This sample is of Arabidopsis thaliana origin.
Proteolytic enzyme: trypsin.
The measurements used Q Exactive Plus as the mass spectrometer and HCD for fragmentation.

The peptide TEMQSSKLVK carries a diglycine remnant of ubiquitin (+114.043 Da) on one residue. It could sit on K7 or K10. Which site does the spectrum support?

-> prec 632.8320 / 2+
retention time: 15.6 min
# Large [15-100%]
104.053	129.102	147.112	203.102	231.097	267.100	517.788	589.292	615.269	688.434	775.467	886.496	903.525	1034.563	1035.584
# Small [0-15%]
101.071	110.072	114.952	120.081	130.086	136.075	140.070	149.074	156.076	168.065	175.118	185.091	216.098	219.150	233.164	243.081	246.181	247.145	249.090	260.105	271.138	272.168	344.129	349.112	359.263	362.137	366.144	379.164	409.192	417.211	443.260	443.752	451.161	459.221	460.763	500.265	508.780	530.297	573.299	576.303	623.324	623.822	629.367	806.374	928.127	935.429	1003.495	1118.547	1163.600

Site = K7; peptide = TEMQSSK[GG]LVK. There is a fit between y1 at 147.112, y2 at 246.181 and y3 at 359.263 and K7, and none between y1 at 147.112, y2 at 246.181 and y3 at 359.263 and K10.

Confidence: 99%
Peak assignments: y1 147.112 | y2 246.181 | y3 359.263 | y5 688.434 | y6 775.467 | y7 903.525 | y8 1034.563 | y8(2+) 517.788 | y9 1163.600 | b2 231.097 | b3 362.137 | b9 1118.547 | y1-H2O 129.102 | y1-NH3 130.086 | y7-NH3 886.496 | y7-H2O(2+) 443.260 | y7-NH3(2+) 443.752 | y8-H2O(2+) 508.780 | y9-H2O(2+) 573.299 | b3-H2O 344.129 | a2 203.102 | precursor-H2O(2+) 623.822 | internal QS 216.098 | internal MQ 260.105 | internal SSK[GG] 417.211 | Imm-Q 101.071 | Imm-M 104.053